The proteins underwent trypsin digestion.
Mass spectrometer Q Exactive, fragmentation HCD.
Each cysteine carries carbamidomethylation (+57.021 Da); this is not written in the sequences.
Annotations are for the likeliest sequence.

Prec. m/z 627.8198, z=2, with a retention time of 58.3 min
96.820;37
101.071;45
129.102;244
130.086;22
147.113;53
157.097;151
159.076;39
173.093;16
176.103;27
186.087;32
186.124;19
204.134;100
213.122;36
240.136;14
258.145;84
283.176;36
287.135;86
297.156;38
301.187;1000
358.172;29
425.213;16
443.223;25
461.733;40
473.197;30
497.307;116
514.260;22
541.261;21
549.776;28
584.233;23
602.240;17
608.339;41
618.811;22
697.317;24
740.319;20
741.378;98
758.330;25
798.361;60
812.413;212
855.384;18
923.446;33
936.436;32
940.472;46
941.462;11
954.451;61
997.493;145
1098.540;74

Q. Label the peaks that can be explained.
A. 301.187: y3; 129.102: a2; 812.413: y8; 157.097: b2; 997.493: y10; 497.307: y5; 204.134: y2; 741.378: y7; 287.135: internal TGQ; 258.145: b3; 1098.540: y11; 954.451: b10; 147.113: y1; 940.472: y9; 101.071: immonium Q; 608.339: y6-H2O; 461.733: y9-H2O++; 159.076: internal TG; 297.156: b4-H2O; 283.176: y3-H2O; 923.446: y9-NH3; 936.436: b10-H2O; 186.087: internal GQ; 358.172: internal TGQA; 549.776: y11++; 443.223: b5; 758.330: b8; 514.260: b6; 618.811: prec-H2O++; 130.086: y1-NH3; 541.261: y11-NH3++; 740.319: b8-H2O; 186.124: y2-H2O; 855.384: b9; 425.213: b5-H2O; 240.136: b3-H2O

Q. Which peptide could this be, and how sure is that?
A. GVTGQADEPVPGK
Confidence in the match: 0.99

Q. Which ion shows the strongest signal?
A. m/z 301.187 is due to y3, that is, the last 3 residues (PGK), charge 1+.

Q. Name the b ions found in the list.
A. b2, b3, b5, b6, b8, b9 and b10.

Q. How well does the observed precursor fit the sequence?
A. The calculated value is m/z 627.8199, and the resulting error is -0.1 ppm.